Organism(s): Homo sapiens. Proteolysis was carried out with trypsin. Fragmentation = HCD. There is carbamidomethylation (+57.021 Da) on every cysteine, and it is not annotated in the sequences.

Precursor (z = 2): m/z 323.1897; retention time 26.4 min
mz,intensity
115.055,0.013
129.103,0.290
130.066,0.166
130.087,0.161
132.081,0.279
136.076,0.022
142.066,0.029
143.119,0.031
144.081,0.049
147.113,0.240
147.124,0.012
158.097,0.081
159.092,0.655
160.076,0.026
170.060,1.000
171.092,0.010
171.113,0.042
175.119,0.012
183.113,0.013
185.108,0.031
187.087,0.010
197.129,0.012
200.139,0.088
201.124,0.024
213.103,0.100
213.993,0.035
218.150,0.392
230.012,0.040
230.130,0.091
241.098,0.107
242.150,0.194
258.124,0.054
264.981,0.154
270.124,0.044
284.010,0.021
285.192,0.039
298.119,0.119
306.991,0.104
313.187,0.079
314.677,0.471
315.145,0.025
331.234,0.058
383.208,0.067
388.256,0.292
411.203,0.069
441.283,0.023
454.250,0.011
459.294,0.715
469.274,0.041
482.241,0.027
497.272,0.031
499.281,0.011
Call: WAGIAK (confidence 90%); WAGLAK (confidence 5%)
These differ only by I and L, which have the same mass.
Monoisotopic mass: 644.3646 Da; Mass error: +0.4 ppm; Cleavages seen: 5 of 5
Annotated peaks (top candidate):
459.294  y5
159.092  W immonium
314.677  precursor-NH3^2
218.150  y2
388.256  y4
129.103  y1-H2O
147.113  y1
242.150  internal-AGI
130.087  y1-NH3
230.130  a2
200.139  y2-H2O
313.187  internal-AGIA
331.234  y3
258.124  b2
171.113  internal-GI
143.119  internal-GI-CO
315.145  b3
201.124  y2-NH3